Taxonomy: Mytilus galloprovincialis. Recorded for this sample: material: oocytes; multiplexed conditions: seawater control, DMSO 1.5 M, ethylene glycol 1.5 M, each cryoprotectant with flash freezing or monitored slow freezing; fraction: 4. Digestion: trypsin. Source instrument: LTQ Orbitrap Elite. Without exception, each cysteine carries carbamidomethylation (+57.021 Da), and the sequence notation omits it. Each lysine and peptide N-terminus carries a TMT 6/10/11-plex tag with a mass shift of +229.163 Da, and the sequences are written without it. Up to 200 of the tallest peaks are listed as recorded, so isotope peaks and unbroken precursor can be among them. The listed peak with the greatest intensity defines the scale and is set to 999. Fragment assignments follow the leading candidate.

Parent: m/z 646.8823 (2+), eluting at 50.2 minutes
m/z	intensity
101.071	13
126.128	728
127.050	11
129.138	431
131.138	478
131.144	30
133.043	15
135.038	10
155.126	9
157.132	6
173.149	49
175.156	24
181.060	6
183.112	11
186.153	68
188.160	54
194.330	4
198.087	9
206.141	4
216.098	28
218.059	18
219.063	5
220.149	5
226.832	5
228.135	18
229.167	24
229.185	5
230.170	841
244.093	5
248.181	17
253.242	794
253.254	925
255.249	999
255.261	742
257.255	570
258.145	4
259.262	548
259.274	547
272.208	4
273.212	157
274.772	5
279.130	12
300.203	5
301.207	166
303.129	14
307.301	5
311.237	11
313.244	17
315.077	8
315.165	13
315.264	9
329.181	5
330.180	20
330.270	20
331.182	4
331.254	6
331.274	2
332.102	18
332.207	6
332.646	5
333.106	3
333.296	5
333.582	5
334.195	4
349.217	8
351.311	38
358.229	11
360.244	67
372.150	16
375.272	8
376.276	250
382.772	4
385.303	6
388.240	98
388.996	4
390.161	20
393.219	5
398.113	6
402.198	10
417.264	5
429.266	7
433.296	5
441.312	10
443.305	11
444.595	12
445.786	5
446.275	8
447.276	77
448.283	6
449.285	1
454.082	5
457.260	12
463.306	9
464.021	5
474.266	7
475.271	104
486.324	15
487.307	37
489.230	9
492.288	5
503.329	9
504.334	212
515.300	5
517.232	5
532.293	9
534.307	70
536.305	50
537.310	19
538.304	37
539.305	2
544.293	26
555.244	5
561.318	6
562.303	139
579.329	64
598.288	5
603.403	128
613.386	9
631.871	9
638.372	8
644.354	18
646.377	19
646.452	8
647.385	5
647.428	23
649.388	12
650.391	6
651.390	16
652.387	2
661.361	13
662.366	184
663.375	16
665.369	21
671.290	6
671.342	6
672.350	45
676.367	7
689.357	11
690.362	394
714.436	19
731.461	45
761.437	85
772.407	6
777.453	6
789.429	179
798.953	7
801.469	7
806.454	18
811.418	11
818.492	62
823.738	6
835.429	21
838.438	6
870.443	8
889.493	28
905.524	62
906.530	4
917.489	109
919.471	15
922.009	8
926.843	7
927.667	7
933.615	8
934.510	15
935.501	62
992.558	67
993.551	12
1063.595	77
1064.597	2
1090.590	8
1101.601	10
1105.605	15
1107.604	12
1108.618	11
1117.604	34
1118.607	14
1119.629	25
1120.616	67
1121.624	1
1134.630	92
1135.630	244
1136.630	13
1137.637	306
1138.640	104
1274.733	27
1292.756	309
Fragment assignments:
mz,ion
376.276,y1
504.334,y2
603.403,y3
731.461,y4
818.492,y5
905.524,y6
992.558,y7
301.207,b1
388.240,b2
475.271,b3
562.303,b4
690.362,b5
789.429,b6
917.489,b7
486.324,y2-18
487.307,y2-17
714.436,y4-17
801.469,y5-17
457.260,b3-18
544.293,b4-18
672.350,b5-18
772.407,b6-17
273.212,a1
360.244,a2
447.276,a3
534.307,a4
662.366,a5
761.437,a6
889.493,a7
638.372,p-17(2+)
1292.756,p
303.129,int SSQ
315.165,int SQV
390.161,int SSSQ
402.198,int SSQV
101.071,imm Q
230.170,cleaved tag
126.128,reporter
129.138,reporter
131.138,reporter
131.144,reporter
448.283,a3 13C
449.285,a3 13C2
663.375,a5 13C
906.530,y6 13C
Rank 1: ASSSQVQK
Confidence in the match: almost certain
Not ruled out: nothing close
Modifications: only the fixed ones
Elemental formula: C49[13C]8H99N13[15N]2O18
Source protein: 2-hydroxyacyl-CoA lyase 2 (MGAL_10B059971, A0A8B6GU83)
Location: 132-139
Observed mass: 1291.750 Da